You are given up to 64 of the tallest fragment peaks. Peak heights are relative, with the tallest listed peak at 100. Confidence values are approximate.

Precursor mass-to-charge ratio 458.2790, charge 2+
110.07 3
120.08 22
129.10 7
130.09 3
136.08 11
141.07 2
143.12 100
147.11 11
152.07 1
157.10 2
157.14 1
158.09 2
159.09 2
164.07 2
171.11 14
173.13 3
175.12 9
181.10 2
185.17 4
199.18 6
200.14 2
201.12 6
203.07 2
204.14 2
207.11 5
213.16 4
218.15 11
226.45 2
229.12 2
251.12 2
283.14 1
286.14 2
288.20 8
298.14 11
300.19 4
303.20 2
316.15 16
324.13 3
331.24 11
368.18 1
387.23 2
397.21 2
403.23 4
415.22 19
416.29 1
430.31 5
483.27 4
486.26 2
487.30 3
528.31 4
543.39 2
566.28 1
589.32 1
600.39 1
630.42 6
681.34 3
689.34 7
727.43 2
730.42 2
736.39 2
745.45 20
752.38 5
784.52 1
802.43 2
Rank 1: GIDSLVIAK [99%]
Modified residues: none
Cleavages seen: 7 of 8
Residues whose order the peaks leave open: G1-I2
What each peak is: [(147.11, "y1"), (218.15, "y2"), (331.24, "y3"), (430.31, "y4"), (543.39, "y5"), (630.42, "y6"), (745.45, "y7"), (171.11, "b2"), (286.14, "b3"), (486.26, "b5"), (129.10, "y1-H2O"), (130.09, "y1-NH3"), (200.14, "y2-H2O"), (201.12, "y2-NH3"), (727.43, "y7-H2O"), (143.12, "a2"), (185.17, "LV-CO internal"), (203.07, "DS internal"), (213.16, "LV internal"), (229.12, "ID internal"), (298.14, "IDS-H2O internal"), (300.19, "SLV internal"), (316.15, "IDS internal"), (415.22, "DSLV internal")]

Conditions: Protease for the digest: trypsin. Frag. method: HCD.